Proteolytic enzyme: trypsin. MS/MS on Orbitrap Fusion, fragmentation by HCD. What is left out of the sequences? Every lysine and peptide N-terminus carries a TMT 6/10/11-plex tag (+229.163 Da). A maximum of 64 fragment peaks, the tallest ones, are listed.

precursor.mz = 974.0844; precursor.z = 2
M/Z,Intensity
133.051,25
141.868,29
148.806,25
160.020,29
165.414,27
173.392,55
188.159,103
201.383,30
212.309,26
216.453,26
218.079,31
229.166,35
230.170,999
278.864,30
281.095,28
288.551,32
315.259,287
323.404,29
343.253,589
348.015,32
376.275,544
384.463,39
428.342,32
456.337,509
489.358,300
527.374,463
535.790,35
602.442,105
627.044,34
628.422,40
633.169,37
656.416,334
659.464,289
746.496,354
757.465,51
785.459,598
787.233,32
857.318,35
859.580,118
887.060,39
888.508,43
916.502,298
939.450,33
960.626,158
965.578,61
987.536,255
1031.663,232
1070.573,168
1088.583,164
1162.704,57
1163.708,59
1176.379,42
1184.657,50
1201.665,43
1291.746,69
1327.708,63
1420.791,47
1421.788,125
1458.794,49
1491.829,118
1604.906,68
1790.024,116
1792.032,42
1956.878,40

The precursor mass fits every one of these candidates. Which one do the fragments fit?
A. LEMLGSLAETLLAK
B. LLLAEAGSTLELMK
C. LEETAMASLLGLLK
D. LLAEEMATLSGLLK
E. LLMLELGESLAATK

The answer is LLAEEMATLSGLLK, option D.

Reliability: 99%
What each peak is: 376.275 = y1; 489.358 = y2; 602.442 = y3; 659.464 = y4; 746.496 = y5; 859.580 = y6; 960.626 = y7; 1031.663 = y8; 1162.704 = y9; 1291.746 = y10; 1420.791 = y11; 1491.829 = y12; 1604.906 = y13; 343.253 = b1; 456.337 = b2; 527.374 = b3; 656.416 = b4; 785.459 = b5; 916.502 = b6; 987.536 = b7; 1088.583 = b8; 1201.665 = b9; 1458.794 = b12; 1070.573 = b8-H2O; 1327.708 = b11-H2O; 315.259 = a1; 428.342 = a2; 628.422 = a4; 757.465 = a5; 888.508 = a6; 230.170 = cleaved tag; 1163.708 = y9 isotope